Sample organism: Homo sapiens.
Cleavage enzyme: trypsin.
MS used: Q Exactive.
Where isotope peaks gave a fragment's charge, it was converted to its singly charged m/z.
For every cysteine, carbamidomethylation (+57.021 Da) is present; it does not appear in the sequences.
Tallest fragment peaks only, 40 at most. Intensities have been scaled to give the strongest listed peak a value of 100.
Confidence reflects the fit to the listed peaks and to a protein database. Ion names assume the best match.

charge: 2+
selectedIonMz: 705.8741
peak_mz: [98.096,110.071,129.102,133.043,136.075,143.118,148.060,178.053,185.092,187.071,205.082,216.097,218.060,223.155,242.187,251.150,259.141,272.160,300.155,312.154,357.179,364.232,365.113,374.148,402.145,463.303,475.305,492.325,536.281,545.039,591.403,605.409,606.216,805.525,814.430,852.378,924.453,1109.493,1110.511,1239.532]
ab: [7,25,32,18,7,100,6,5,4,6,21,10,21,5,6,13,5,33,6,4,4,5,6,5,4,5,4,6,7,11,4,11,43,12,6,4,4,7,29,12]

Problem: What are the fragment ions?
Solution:
mz,ion
148.060,y1 +E
205.082,y2 +G
365.113,y3 +C
606.216,y6 +PSG
242.187,b2 +LK
492.325,b4 +HL
605.409,b5 +I
805.525,b7 +VT
187.071,y2-H2O
475.305,b4-NH3
364.232,internal-HLI
402.145,internal-PSGC
463.303,internal-HLIV
110.071,H immonium
133.043,C(cam) immonium

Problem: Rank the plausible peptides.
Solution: LKHLIVTPSGCGE (prob. 98%)